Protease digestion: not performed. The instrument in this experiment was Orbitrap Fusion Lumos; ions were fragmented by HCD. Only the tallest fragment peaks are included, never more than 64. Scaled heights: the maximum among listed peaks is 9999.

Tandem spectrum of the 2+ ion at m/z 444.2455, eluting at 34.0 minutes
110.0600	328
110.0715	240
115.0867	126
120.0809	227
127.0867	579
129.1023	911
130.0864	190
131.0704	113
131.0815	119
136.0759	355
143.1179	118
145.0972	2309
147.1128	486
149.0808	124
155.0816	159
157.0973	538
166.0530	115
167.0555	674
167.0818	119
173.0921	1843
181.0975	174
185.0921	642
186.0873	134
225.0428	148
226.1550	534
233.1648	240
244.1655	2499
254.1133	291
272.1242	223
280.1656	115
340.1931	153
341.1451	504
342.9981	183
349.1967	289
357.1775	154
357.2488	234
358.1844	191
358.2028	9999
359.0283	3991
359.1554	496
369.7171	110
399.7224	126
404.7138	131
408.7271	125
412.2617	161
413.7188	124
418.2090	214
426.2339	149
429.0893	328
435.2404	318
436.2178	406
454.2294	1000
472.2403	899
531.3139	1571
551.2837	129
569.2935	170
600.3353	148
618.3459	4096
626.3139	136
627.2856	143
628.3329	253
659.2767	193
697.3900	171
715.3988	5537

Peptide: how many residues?
Its length is 9 residues.

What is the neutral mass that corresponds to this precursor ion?
Using (m/z − 1.00728) × 2, the mass is 886.476 Da.

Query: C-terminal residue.
Residue: lysine (K).

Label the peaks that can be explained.
y1+ = 147.1128, y2+ = 244.1655, y3+ = 357.2488, y5+ = 531.3139, y6+ = 618.3459, y7+ = 715.3988, y7++ = 358.2028, y8++ = 408.7271, b2+ = 173.0921, b4+ = 357.1775, y1-H2O+ = 129.1023, y1-NH3+ = 130.0864, y2-H2O+ = 226.1550, y6-H2O+ = 600.3353, y7-H2O+ = 697.3900, y7-H2O++ = 349.1967, y8-H2O++ = 399.7224, b2-H2O+ = 155.0816, b7-H2O+ = 626.3139, a2+ = 145.0972, precursor-H2O++ = 435.2404, internal PS-CO = 157.0973, internal PS-H2O = 167.0818, internal PS = 185.0921, internal PSS-H2O = 254.1133, internal PSS = 272.1242, internal PSSS = 359.1554, internal PSSSL = 472.2403, internal PSSSLP = 569.2935

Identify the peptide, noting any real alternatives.
ATPSSSLPK [99%]